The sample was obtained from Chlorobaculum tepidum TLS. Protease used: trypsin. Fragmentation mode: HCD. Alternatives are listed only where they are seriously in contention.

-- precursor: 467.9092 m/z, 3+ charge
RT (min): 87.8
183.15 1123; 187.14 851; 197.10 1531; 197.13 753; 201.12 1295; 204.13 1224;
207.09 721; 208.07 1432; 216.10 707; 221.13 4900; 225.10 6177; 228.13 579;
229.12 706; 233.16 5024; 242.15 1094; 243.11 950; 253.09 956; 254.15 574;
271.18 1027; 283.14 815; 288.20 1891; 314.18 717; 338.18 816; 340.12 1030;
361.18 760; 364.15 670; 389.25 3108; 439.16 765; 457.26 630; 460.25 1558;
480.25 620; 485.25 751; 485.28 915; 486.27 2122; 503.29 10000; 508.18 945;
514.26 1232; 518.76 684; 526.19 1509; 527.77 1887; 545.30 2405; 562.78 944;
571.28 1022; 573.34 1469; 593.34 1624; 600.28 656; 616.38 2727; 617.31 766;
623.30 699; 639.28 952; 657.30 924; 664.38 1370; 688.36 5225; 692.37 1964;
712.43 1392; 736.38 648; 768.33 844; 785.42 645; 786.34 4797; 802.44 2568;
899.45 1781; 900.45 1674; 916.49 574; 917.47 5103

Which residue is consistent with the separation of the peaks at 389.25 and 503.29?
The gap equals 114.04 and corresponds to asparagine (N), which has a residue mass of 114.04.

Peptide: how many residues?
12 amino acid residues.

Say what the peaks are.
197.10 is internal SH-CO, 201.12 is internal LS, 207.09 is internal SH-H2O, 216.10 is internal NT, 225.10 is internal SH, 228.13 is internal IN, 233.16 is a2, 253.09 is internal HN[Deamidated], 271.18 is y2-NH3, 288.20 is y2, 338.18 is internal LSH, 340.12 is internal SHN[Deamidated], 389.25 is y3, 439.16 is internal HN[Deamidated]GE, 457.26 is a4, 485.25 is b4, 485.28 is y4-H2O, 486.27 is y4-NH3, 503.29 is y4, 518.76 is y9-H2O 2+, 527.77 is y9 2+, 571.28 is y10 2+, 600.28 is b5, 616.38 is y5, 657.30 is b6, 768.33 is b7-H2O, 785.42 is y7-NH3, 786.34 is b7, 802.44 is y7, 899.45 is y8-H2O, 900.45 is y8-NH3, 917.47 is y8

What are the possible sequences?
{"FLSHN[Deamidated]GEINTLR": "near certain, 99%"}

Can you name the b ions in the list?
b4, b5, b6 and b7.

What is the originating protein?
Glutamate synthase [NADPH] large chain (gltB, Q8KFC6), residues 254 to 265.

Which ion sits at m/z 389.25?
The annotation at m/z 389.25 is y3, which stands for the last 3 residues (TLR), charge 1+.

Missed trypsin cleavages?
Zero missed sites.